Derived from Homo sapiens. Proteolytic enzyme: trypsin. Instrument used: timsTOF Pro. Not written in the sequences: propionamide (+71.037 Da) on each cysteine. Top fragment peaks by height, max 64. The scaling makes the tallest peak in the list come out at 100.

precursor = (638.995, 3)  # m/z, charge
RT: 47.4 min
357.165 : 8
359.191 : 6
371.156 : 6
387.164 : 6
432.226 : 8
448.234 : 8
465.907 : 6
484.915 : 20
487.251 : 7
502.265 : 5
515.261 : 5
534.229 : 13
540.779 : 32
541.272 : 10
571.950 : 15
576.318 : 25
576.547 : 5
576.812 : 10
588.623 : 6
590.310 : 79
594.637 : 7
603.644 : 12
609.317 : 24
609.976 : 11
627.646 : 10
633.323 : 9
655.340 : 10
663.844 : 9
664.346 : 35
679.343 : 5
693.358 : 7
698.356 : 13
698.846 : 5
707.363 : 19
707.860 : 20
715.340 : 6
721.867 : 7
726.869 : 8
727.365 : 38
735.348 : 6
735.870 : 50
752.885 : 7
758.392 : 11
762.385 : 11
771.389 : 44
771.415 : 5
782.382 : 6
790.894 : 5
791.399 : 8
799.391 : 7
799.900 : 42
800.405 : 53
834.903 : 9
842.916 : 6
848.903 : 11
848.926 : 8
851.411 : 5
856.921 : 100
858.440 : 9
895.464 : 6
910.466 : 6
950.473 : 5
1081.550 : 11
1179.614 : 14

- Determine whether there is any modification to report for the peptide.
  No, none to report.

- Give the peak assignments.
  359.19 -> b3 | 448.23 -> b8^2 | 487.25 -> b4 | 502.27 -> y6 | 540.78 -> b11^2 | 590.31 -> b12^2 | 633.32 -> precursor-NH3^3 | 663.84 -> b13^2 | 679.34 -> y15^2 | 698.36 -> b14-H2O^2 | 698.85 -> b14-NH3^2 | 707.36 -> b14^2 | 707.86 -> b14^2 13C | 726.87 -> b15-H2O^2 | 727.37 -> b15-NH3^2 | 735.87 -> b15^2 | 762.39 -> b16-H2O^2 | 771.39 -> b16^2 | 782.38 -> b7 | 790.89 -> b17-H2O^2 | 791.40 -> b17-H2O^2 13C | 799.90 -> b17^2 | 800.41 -> b17^2 13C | 834.90 -> y18-NH3^2 | 856.92 -> b18^2 | 895.46 -> b8 | 1179.61 -> b12

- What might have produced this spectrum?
    TKEQASHLGGAVFSGAGNIA (prob. 99%)

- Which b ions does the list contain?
  b3, b4, b7, b8, b11, b12, b13, b14, b15, b16, b17 and b18.

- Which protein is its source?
  Beta-synuclein (SNCB, Q16143), residues 59 to 78.

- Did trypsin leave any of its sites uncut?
  1 skipped, after K2.

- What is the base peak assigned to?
  m/z 856.921 is assigned as b18^2, that is, the first 18 residues (TKEQASHLGGAVFSGAGN), charge 2+.